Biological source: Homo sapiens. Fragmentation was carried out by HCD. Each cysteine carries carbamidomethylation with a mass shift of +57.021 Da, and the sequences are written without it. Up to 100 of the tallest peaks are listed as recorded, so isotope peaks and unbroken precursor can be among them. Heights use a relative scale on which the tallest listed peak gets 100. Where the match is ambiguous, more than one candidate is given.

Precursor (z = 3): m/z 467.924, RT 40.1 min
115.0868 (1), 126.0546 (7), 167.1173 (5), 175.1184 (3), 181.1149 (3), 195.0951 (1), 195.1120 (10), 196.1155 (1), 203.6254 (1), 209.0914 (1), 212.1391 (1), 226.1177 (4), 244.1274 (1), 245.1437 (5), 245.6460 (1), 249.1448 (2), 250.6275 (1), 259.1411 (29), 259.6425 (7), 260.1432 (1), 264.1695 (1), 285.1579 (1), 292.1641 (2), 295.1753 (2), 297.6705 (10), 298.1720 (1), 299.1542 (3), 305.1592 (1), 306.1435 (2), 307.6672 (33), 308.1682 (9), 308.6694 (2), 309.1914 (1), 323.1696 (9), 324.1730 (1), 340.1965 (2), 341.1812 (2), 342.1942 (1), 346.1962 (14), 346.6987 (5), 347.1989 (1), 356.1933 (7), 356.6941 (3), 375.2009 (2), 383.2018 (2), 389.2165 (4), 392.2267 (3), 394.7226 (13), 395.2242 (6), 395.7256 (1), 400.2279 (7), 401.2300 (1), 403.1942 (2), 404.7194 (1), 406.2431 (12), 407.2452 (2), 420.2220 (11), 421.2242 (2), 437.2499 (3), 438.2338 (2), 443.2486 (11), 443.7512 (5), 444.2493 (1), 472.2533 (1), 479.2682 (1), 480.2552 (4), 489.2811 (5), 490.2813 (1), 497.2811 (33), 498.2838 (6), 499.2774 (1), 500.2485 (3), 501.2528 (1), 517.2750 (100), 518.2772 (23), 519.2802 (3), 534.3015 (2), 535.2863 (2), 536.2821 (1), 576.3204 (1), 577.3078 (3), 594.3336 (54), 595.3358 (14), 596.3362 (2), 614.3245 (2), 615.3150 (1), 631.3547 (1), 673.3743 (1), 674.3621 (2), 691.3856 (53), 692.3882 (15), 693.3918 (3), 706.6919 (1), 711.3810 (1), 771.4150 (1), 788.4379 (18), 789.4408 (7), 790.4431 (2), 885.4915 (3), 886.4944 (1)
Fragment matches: y(1) +R at 175.1184; y(3) +PQ at 400.2279; y(4) +P at 497.2811; y(4)^2 at 249.1448; y(5) +P at 594.3336; y(5)^2 at 297.6705; y(6) +P at 691.3856; y(6)^2 at 346.1962; y(7) +P at 788.4379; y(7)^2 at 394.7226; y(8) +P at 885.4915; y(8)^2 at 443.2486; b(2) +PP at 195.1120; b(3) +P at 292.1641; b(4) +P at 389.2165; b(5) +Q at 517.2750; b(6) +P at 614.3245; b(7) +P at 711.3810; y(3)-NH3 at 383.2018; y(4)-H2O at 479.2682; y(4)-NH3 at 480.2552; y(5)-NH3 at 577.3078; y(6)-NH3 at 674.3621; y(7)-NH3 at 771.4150; b(5)-NH3 at 500.2485; a(2) at 167.1173; a(3) at 264.1695; a(5) at 489.2811; int. PQ at 226.1177; int. PPQ at 323.1696; int. PPPQ at 420.2220; b(2) iso1 at 196.1155; y(5)^2 iso1 at 298.1720; int. PPQ iso1 at 324.1730; y(6)^2 iso1 at 346.6987; y(6)^2 iso2 at 347.1989; y(7)^2 iso1 at 395.2242; y(7)^2 iso2 at 395.7256; y(3) iso1 at 401.2300; int. PPPQ iso1 at 421.2242; y(8)^2 iso1 at 443.7512; y(8)^2 iso2 at 444.2493; a(5) iso1 at 490.2813; y(4) iso1 at 498.2838; b(5)-NH3 iso1 at 501.2528; b(5) iso1 at 518.2772; b(5) iso2 at 519.2802; y(5) iso1 at 595.3358; y(5) iso2 at 596.3362; y(6) iso1 at 692.3882; y(6) iso2 at 693.3918; y(7) iso1 at 789.4408; y(7) iso2 at 790.4431; y(8) iso1 at 886.4944
Proposed peptide: PPPPQPPPPPPQR (99%)
PTMs: none; Chemical formula: C66H100N18O16; Share of listed intensity explained: 75%; Organism: Homo sapiens; Order not fixed by the main ion series: P11-Q12